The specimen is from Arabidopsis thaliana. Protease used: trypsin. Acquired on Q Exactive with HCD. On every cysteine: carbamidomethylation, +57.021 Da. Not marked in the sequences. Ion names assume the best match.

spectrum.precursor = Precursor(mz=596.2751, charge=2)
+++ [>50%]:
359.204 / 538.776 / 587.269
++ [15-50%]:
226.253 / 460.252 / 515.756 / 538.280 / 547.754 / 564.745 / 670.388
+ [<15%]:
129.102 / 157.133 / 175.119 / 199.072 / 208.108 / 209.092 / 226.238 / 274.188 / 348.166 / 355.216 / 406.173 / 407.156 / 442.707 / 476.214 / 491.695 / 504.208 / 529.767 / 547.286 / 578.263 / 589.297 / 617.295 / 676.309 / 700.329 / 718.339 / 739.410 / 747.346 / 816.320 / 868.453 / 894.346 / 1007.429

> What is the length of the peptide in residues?
10 residues long.

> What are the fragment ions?
- y1 +R, 175.119
- y3 +PS, 359.204
- y4 +T, 460.252
- y6 +PL, 670.388
- y7-H3PO4, 739.410
- y8-H3PO4, 868.453
- b2-H2O, 208.108
- b2-NH3, 209.092
- b7-NH3, 816.320
- parent-H3PO4^2+, 547.286
- parent-H2O^2+, 587.269

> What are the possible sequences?
QPES(ph)PLTPSR (prob. 99%)